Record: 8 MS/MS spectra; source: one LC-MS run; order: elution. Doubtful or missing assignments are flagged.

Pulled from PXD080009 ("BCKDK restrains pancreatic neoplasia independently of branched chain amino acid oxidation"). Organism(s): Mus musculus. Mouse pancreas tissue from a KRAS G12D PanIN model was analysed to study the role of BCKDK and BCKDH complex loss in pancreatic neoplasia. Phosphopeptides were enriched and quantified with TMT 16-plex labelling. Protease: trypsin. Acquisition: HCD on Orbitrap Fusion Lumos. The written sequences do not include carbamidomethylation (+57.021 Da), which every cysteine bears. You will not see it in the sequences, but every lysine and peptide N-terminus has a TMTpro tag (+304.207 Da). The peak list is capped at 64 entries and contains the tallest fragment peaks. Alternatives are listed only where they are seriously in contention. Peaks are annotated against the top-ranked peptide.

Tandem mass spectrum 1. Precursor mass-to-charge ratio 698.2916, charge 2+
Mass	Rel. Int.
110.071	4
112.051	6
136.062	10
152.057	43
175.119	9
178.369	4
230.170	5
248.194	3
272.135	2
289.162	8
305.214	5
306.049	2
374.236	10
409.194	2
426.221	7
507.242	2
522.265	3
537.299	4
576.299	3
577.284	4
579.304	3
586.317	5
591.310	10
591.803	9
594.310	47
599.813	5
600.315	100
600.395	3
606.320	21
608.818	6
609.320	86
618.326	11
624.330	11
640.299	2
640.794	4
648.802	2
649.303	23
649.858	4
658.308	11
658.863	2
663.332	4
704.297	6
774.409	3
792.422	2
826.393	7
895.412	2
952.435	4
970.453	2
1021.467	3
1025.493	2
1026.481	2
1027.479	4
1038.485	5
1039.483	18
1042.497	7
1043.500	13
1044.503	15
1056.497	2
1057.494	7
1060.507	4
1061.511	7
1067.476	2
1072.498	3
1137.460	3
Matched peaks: 175.119 y1; 289.162 y2; 426.221 y3; 594.310 y5; 272.135 y2-NH3; 409.194 y3-NH3; 577.284 y5-NH3; 663.332 y6-H3PO4; 826.393 y7-H3PO4; 537.299 b2-H3PO4; 704.297 b3-H3PO4; 649.303 precursor-H3PO4 2+; 110.071 H immonium; 305.214 whole tag
Candidate: S[+79.9663]YS[+79.9663]PAHNR
Match confidence: 99%

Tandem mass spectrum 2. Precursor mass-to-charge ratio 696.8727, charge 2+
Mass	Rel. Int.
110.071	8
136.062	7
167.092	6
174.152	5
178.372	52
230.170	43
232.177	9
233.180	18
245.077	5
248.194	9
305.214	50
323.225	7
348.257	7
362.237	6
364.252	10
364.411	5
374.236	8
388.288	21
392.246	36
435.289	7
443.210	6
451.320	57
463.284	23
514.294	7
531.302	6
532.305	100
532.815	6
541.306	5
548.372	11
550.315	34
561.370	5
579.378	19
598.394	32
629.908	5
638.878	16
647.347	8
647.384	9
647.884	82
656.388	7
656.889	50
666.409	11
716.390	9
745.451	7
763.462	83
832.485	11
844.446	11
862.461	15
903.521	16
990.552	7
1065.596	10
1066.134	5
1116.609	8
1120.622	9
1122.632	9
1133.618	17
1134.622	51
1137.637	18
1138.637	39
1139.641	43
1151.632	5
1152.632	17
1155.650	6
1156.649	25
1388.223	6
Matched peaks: 451.320 y1; 579.378 y2; 666.409 y3; 763.462 y4; 392.246 b1; 463.284 b2; 561.370 y2-H2O; 745.451 y4-H2O; 832.485 y5-H3PO4; 903.521 y6-H3PO4; 532.305 b3-H3PO4; 716.390 b5-H3PO4; 844.446 b6-H3PO4; 364.252 a1; 435.289 a2; 647.884 precursor-H3PO4 2+; 305.214 whole tag
Candidate: SAS[+79.9663]PSQK
Match confidence: 98%

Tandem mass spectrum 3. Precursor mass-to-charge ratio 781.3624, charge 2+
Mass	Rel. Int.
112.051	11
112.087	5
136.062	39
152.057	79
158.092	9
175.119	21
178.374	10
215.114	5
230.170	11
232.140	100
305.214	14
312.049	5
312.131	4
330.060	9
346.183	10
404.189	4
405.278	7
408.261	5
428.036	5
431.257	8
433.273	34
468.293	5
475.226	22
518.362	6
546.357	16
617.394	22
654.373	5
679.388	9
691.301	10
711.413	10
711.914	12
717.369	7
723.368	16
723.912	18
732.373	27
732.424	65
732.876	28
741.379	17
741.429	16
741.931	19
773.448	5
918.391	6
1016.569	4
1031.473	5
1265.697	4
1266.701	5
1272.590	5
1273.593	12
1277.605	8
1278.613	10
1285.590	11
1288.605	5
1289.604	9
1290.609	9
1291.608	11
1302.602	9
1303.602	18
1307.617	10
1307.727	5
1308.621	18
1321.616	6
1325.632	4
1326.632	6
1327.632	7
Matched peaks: 175.119 y1; 232.140 y2; 404.189 y4; 475.226 y5; 691.301 y7; 433.273 b1; 546.357 b2; 617.394 b3; 158.092 y1-NH3; 215.114 y2-NH3; 918.391 y10-H3PO4; 1031.473 y11-H3PO4; 773.448 b5-H3PO4; 405.278 a1; 518.362 a2; 732.373 precursor-H3PO4 2+; 112.087 R-NH3 immonium; 305.214 whole tag; 732.876 precursor-H3PO4 2+ isotope
Candidate: QLASS[+79.9663]SEAGDGR
Match confidence: 60%
Next best: QLAS[+79.9663]SSEAGDGR [35%]

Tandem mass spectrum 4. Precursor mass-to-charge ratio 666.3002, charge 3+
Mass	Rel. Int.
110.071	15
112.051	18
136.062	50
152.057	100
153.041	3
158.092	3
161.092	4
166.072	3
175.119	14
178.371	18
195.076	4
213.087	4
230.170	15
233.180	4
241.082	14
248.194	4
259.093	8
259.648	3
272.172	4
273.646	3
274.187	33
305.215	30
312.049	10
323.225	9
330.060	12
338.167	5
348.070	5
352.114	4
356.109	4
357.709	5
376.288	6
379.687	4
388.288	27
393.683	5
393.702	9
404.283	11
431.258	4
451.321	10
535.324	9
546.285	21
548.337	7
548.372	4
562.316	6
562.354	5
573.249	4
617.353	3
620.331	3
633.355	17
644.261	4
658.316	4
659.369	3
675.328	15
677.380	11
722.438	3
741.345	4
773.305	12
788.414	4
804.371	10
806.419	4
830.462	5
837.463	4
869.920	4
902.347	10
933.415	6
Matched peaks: 175.119 y1; 546.285 y4; 273.646 y4 2+; 675.328 y5; 338.167 y5 2+; 804.371 y6; 158.092 y1-NH3; 393.683 y6-H2O 2+; 305.215 whole tag
Candidate: AIS[+79.9663]GDLT[+79.9663]AEEELER
Match confidence: 90%

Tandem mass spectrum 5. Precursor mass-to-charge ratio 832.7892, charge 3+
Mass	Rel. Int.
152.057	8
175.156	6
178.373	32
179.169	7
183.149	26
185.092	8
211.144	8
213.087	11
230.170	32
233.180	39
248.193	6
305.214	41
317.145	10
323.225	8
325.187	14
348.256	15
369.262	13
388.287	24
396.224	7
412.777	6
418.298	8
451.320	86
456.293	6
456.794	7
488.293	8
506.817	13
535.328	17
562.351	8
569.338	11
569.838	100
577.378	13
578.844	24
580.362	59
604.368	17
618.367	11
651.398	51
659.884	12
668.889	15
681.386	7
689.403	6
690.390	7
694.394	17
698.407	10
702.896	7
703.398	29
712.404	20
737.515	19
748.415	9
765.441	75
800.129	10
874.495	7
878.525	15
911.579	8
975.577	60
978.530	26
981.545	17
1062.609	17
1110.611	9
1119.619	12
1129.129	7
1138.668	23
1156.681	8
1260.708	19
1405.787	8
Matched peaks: 451.320 y1; 580.362 y2; 651.398 y3; 765.441 y4; 878.525 y5; 975.577 y6; 488.293 y6 2+; 1062.609 y7; 1260.708 y9; 737.515 b1; 369.262 b1 2+; 412.777 b2 2+; 911.579 b3; 456.293 b3 2+; 506.817 b4 2+; 535.328 b5 2+; 562.351 y2-H2O; 748.415 y4-NH3; 1138.668 b6-H3PO4; 569.838 b6-H3PO4 2+; 618.367 b7-H3PO4 2+; 668.889 b8-H3PO4 2+; 712.404 b9-H3PO4 2+; 874.495 b12-H3PO4 2+; 800.129 precursor-H3PO4 3+; 183.149 internal PI-CO; 185.092 internal SP; 211.144 internal PI; 325.187 internal PIN; 396.224 internal PINA; 305.214 whole tag; 456.794 b3 2+ isotope
Candidate: KSSTGS[+79.9663]PTSPINAEK
Match confidence: 98%

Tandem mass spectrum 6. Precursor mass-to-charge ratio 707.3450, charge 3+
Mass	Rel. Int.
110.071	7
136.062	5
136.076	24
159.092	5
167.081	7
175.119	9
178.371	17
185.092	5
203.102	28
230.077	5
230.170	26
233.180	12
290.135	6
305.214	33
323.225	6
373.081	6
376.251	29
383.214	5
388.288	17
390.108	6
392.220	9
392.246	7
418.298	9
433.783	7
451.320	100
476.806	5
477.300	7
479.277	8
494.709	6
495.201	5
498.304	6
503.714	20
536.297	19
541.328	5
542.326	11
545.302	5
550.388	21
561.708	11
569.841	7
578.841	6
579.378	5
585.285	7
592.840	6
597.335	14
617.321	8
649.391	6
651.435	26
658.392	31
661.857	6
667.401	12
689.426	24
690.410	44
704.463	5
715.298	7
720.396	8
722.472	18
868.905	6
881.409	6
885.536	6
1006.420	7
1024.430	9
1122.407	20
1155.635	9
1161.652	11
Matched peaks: 451.320 y1; 550.388 y2; 651.435 y3; 722.472 y4; 885.536 y5; 392.246 b1; 479.277 b2; 1122.407 b7; 704.463 y4-H2O; 715.298 b4-H2O; 1024.430 b7-H3PO4; 390.108 internal CND; 136.076 Y immonium; 305.214 whole tag
Candidate: SSS[+79.9663]SCNDLYATVK
Match confidence: 60%
Next best: SSSS[+79.9663]CNDLYATVK [30%]; SS[+79.9663]SSCNDLYATVK [5%]

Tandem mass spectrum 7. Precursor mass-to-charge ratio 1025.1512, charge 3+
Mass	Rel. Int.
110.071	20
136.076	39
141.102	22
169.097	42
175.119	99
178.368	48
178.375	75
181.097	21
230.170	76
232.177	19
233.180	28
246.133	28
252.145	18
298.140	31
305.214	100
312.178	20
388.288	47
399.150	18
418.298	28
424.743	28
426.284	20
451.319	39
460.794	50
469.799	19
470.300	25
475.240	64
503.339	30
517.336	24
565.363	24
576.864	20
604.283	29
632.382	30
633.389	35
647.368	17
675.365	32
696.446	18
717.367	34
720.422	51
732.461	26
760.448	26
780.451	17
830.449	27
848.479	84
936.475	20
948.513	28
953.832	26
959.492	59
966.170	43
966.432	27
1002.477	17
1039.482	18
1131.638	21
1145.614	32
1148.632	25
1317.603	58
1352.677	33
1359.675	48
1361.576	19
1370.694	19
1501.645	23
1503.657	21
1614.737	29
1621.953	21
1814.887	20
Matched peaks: 175.119 y1; 312.178 y2; 475.240 y3; 604.283 y4; 717.367 y5; 830.449 y6; 959.492 y7; 1317.603 y10; 426.284 b2 2+; 1131.638 b4; 1501.645 y12-H3PO4; 1614.737 y13-H3PO4; 460.794 b3-H3PO4 2+; 517.336 b4-H3PO4 2+; 632.382 b6-H3PO4 2+; 110.071 H immonium; 136.076 Y immonium; 305.214 whole tag
Candidate: KNS[+79.9663]ITEIS[+79.9663]DNEDELLEYHR
Match confidence: 98%

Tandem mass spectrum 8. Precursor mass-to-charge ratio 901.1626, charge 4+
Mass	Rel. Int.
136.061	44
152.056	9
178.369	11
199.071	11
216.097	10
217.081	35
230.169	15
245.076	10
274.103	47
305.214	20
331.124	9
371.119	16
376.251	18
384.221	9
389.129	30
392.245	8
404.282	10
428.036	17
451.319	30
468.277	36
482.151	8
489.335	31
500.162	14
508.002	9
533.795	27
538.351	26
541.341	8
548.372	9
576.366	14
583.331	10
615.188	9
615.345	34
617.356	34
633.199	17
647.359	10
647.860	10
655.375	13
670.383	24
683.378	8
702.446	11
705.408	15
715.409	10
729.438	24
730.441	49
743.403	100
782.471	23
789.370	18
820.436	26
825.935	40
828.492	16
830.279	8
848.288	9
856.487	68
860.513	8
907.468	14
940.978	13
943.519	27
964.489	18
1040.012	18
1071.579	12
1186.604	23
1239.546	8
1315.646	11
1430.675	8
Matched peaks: 451.319 y1; 538.351 y2; 782.471 y4; 655.375 y8 2+; 825.935 y11 2+; 940.978 y13 2+; 376.251 b1; 489.335 b2; 576.366 b3; 705.408 b4; 820.436 b5; 907.468 b6; 964.489 b7; 1239.546 b9; 1040.012 y15-H3PO4 2+; 548.372 a3; 389.129 internal EDSG; 305.214 whole tag
Candidate: AISEDSGCDSVT[+79.9663]DTEPEDERELPFSK
Match confidence: 60%
Next best: AISEDSGCDS[+79.9663]VTDTEPEDERELPFSK [30%]; AISEDSGCDSVTDT[+79.9663]EPEDERELPFSK [5%]